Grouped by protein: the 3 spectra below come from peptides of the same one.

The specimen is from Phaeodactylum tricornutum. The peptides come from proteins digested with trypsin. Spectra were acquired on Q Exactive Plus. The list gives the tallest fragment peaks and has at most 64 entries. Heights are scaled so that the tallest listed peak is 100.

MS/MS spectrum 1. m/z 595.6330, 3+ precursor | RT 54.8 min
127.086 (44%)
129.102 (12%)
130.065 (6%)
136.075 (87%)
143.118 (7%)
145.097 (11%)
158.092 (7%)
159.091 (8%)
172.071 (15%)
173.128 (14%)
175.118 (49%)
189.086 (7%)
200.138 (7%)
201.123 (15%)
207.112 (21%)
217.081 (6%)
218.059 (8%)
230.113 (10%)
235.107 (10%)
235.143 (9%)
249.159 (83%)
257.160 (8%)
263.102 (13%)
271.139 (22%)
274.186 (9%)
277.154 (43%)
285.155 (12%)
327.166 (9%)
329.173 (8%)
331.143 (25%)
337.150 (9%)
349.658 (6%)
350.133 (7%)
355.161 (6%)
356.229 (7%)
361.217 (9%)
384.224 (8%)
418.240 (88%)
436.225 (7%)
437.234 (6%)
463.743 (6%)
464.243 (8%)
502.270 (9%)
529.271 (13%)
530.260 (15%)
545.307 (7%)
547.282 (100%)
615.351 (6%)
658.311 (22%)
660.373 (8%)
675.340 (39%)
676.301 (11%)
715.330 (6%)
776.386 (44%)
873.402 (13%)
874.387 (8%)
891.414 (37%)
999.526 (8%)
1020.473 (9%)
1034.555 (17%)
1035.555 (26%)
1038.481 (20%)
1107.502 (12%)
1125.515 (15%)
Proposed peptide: LYVGNLSFDTQEGSVR (99%)
What each peak is:
175.118,y_1
274.186,y_2
361.217,y_3
418.240,y_4
675.340,y_6
776.386,y_7
891.414,y_8
1038.481,y_9
1125.515,y_10
277.154,b_2
547.282,b_5
660.373,b_6
158.092,y_1-NH3
257.160,y_2-NH3
658.311,y_6-NH3
873.402,y_8-H2O
874.387,y_8-NH3
1020.473,y_9-H2O
1107.502,y_10-H2O
529.271,b_5-H2O
530.260,b_5-NH3
249.159,a_2
172.071,int(GN)
173.128,int(LS-CO)
189.086,int(DT-CO)
201.123,int(LS)
207.112,int(SF-CO)
217.081,int(DT)
230.113,int(TQ)
235.107,int(SF)
263.102,int(FD)
271.139,int(VGN)
285.155,int(GNL)
350.133,int(SFD)
384.224,int(VGNL)
136.075,imm Y

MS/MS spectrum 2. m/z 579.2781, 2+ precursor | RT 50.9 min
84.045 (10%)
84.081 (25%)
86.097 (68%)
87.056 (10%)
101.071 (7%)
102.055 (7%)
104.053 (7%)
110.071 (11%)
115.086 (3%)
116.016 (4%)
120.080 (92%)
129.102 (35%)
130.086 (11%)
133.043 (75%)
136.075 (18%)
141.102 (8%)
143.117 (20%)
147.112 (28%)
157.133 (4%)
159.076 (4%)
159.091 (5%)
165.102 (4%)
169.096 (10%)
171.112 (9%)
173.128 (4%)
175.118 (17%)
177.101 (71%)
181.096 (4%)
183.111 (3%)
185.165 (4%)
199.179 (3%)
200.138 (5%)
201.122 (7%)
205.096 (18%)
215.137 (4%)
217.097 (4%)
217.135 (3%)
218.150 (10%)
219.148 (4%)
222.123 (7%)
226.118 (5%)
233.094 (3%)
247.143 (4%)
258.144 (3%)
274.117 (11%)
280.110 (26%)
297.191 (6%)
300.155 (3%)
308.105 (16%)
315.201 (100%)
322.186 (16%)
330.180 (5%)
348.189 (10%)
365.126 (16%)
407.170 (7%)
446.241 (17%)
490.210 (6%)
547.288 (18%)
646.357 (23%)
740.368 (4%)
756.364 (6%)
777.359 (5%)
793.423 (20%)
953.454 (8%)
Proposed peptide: GFC(+57.02)FVTMPAK (99%)
What each peak is:
147.112,y_1
218.150,y_2
315.201,y_3
446.241,y_4
547.288,y_5
646.357,y_6
793.423,y_7
953.454,y_8
205.096,b_2
365.126,b_3
129.102,y_1-H2O
130.086,y_1-NH3
200.138,y_2-H2O
201.122,y_2-NH3
297.191,y_3-H2O
177.101,a_2
141.102,int(PA-CO)
169.096,int(PA)
219.148,int(FV-CO)
233.094,int(TM)
247.143,int(FV)
280.110,int(FC(+57.02)-CO)
308.105,int(FC(+57.02))
330.180,int(FVT-H2O)
348.189,int(FVT)
407.170,int(C(+57.02)FV)
84.081,imm K-NH3
104.053,imm M
120.080,imm F
133.043,imm C(cam)

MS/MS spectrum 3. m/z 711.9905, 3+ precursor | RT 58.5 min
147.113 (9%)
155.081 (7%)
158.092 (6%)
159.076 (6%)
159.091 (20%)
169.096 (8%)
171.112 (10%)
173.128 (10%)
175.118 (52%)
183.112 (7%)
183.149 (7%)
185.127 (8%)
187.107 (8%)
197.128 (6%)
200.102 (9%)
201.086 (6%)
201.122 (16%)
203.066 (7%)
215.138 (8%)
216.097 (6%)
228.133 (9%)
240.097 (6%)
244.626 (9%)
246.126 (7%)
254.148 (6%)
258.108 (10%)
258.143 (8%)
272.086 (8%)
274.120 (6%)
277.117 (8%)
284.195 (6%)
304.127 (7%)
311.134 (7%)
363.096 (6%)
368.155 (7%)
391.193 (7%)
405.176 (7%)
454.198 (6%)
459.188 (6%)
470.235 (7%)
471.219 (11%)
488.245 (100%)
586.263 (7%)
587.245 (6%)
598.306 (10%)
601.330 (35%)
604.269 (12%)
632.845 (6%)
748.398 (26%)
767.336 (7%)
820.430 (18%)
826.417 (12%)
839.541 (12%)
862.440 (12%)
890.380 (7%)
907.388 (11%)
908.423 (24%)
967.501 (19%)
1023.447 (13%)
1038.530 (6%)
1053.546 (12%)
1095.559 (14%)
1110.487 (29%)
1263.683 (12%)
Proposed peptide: QAFEQYGTVSDC(+57.02)FLPTDR (99%)
What each peak is:
175.118,y_1
391.193,y_3
488.245,y_4
244.626,y_4^2
601.330,y_5
748.398,y_6
908.423,y_7
1023.447,y_8
1110.487,y_9
200.102,b_2
604.269,b_5
767.336,b_6
158.092,y_1-NH3
470.235,y_4-H2O
471.219,y_4-NH3
459.188,b_4-NH3
586.263,b_5-H2O
587.245,b_5-NH3
907.388,b_8-H2O
159.076,int(GT)
169.096,int(VS-H2O)
173.128,int(TV-CO)
183.112,int(TV-H2O)
187.107,int(VS)
201.122,int(TV)
203.066,int(SD)
240.097,int(EQ-H2O)
258.108,int(EQ)
258.143,int(GTV)
277.117,int(FE)
363.096,int(SDC(+57.02))
405.176,int(FEQ)

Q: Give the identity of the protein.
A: RRM domain-containing protein (PTTT1_LOCUS54228, A0A8J9SJB2).

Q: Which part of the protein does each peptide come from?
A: LYVGNLSFDTQEGSVR (1-16), QAFEQYGTVSDCFLPTDR (17-34), GFCFVTMPAK (41-50).

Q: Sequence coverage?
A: The sequence coverage is 44 of 77 residues, equal to 57%.